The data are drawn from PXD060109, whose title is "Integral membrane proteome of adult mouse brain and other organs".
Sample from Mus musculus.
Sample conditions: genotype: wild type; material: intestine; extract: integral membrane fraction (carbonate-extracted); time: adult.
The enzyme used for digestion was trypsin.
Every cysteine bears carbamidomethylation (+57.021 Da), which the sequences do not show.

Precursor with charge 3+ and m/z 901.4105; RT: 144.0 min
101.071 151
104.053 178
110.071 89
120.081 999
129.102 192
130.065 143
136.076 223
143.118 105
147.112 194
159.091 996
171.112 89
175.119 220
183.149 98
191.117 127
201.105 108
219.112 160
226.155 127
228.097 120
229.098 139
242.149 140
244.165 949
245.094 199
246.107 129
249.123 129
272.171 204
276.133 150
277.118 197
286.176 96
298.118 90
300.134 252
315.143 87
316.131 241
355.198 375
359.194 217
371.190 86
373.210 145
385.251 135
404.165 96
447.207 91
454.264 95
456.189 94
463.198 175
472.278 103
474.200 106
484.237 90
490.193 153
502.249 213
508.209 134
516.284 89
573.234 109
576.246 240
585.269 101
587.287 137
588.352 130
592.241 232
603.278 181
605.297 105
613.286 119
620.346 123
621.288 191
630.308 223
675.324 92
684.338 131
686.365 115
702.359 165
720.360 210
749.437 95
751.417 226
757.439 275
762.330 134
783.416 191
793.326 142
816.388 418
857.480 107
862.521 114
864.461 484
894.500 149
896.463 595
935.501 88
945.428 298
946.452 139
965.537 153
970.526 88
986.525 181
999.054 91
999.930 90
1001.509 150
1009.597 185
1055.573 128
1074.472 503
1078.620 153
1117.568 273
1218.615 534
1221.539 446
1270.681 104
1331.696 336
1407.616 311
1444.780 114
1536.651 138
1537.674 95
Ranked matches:
* STM(ox)TALVPMAFEWFEEWQEEPK (confidence 98%)
Error: +0.6 ppm
Bond coverage: 14 of 21
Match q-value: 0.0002
Taxon: Mus musculus
Identified fragments: 101.071 [immonium Q], 104.053 [immonium M], 120.081 [immonium F], 129.102 [y1-18], 147.112 [y1], 159.091 [immonium W], 226.155 [y2-18], 244.165 [y2], 286.176 [internal TAL], 355.198 [y3-18], 373.210 [y3], 447.207 [internal PMAF], 463.198 [internal FEW], 484.237 [y4-18], 490.193 [b5-18], 502.249 [y4], 508.209 [b5], 576.246 [internal PMAFE], 592.241 [internal EWFE], 603.278 [b6-18], 613.286 [y5-17], 621.288 [b6], 630.308 [y5], 720.360 [b7], 762.330 [internal PMAFEW], 816.388 [y6], 945.428 [y7], 1074.472 [y8], 1221.539 [y9], 1407.616 [y10], 1536.651 [y11]
Probable co-eluting peptide: SSALLLTMEDLLQAAAR, charge 2, m/z 901.99; its peaks: 175.119 [y1], 246.107 [b3], 359.194 [b4], 472.278 [b5], 516.284 [y5], 857.480 [y8], 986.525 [y9], 1117.568 [y10], 1218.615 [y11], 1331.696 [y12], 1444.780 [y13]